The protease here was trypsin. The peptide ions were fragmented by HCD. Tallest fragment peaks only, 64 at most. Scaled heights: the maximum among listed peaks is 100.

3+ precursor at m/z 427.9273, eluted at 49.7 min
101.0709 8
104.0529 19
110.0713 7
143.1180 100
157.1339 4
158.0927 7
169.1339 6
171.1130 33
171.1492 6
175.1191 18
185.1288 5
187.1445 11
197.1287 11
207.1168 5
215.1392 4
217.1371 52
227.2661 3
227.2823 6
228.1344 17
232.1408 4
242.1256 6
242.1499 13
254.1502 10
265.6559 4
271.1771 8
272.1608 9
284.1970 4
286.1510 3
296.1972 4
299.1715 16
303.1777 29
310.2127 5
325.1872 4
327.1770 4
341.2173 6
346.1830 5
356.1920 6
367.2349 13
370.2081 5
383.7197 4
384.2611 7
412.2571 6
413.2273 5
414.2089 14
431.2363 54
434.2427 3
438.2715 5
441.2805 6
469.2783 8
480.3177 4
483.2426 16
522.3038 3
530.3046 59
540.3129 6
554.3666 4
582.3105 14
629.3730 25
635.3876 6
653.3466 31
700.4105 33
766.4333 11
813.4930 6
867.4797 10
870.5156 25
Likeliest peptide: GLGAIGLAVVQGAR
Certainty: 0.99
Precursor error: +2.8 ppm
Explained intensity: 64%
Specificity: one end was not made by the enzyme
Interpreted peaks:
Imm-Q 101.0709
a2 143.1180
internal AI-28 157.1339
y1-17 158.0927
b2 171.1130
y1 175.1191
internal AI 185.1288
b3 228.1344
internal LGA 242.1499
y5^2 265.6559
a4 271.1771
internal IGL 284.1970
y3-17 286.1510
b4 299.1715
y3 303.1777
internal GLAV 341.2173
internal VQGA 356.1920
a5 384.2611
b5 412.2571
y4-18 413.2273
y4-17 414.2089
y4 431.2363
a6 441.2805
b6 469.2783
y5 530.3046
y6 629.3730
b8-18 635.3876
y7 700.4105
y8 813.4930
y9 870.5156